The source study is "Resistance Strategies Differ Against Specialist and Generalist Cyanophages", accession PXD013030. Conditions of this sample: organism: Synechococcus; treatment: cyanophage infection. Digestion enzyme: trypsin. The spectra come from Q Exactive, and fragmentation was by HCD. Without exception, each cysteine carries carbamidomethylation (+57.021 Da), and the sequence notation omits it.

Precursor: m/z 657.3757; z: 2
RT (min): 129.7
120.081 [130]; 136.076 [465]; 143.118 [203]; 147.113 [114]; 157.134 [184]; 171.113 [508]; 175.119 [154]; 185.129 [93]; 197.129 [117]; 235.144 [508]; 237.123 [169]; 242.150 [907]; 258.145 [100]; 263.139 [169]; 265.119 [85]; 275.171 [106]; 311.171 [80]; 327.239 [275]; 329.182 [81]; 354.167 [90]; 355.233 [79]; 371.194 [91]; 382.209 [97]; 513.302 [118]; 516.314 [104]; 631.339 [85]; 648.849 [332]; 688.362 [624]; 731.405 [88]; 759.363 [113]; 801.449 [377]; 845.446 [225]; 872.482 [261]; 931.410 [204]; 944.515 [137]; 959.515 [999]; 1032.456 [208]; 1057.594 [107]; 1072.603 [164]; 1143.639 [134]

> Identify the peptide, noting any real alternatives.
  VAAISALGDQIQK | very strong

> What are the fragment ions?
147.11,y1
275.17,y2
516.31,y4
631.34,y5
688.36,y6
801.45,y7
872.48,y8
959.52,y9
1072.60,y10
1143.64,y11
171.11,b2
242.15,b3
355.23,b4
513.30,b6
258.15,y2-NH3
143.12,a2
327.24,a4
157.13,int AI-CO
185.13,int AI
329.18,int SALG

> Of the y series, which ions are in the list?
y1, y2, y4, y5, y6, y7, y8, y9, y10 and y11.